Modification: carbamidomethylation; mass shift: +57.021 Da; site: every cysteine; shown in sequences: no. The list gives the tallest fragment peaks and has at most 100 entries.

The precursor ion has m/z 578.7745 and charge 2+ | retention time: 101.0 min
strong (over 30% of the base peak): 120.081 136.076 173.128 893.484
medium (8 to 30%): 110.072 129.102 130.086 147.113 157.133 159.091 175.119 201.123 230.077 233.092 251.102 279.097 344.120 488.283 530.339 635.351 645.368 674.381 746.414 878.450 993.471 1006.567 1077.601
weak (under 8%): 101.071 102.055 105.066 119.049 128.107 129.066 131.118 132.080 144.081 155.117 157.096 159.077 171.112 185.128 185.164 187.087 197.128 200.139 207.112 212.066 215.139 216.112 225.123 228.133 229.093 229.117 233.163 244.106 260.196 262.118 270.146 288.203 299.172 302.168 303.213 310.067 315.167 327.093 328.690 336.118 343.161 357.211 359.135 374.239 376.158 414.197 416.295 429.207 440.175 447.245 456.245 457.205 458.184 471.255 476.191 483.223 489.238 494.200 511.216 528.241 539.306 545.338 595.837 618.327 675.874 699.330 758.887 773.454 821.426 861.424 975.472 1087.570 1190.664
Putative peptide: YDGWFNNLK
Confidence in the match: confident
Alternative assignments: nothing close
Mods: none
Monoisotopic mass: 1155.5349 Da
Precursor mass error: -0.4 ppm
Protein: NAD(P)H oxidase (H2O2-forming) (Duox2, A0A494BAW1)
Protein positions: 38-46
Protein's organism: Mus musculus
Precursor neutral mass: 1155.534 Da
Stretches of unproven order: none
Fragment ions: y1+ 147.113; y2+ 260.196; y3+ 374.239; y4+ 488.283; y5+ 635.351; y6+ 821.426; y7+ 878.450; y8+ 993.471; b2+ 279.097; b3+ 336.118; y1-H2O+ 129.102; y1-NH3+ 130.086; y3-NH3+ 357.211; y4-NH3+ 471.255; y5-NH3+ 618.327; y7-NH3+ 861.424; y8-H2O+ 975.472; a2+ 251.102; int(DGW) 359.135; int(FNN) 376.158; F immonium 120.081; Y immonium 136.076; W immonium 159.091
Apparently also in the isolation window: SINDNIAIFTDVQKR [z=3] - y1+ 175.119; b2+ 201.123; y2+ 303.213; b3+ 315.167; y4+ 530.339; y5+ 645.368; y6+ 746.414; y7+ 893.484; y8+ 1006.567; y9+ 1077.601

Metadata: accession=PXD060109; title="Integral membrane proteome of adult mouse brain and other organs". Derived from Mus musculus. Sample details: genotype: wild type; material: intestine; extract: integral membrane fraction (carbonate-extracted); time: adult. Proteins were cut into peptides with trypsin.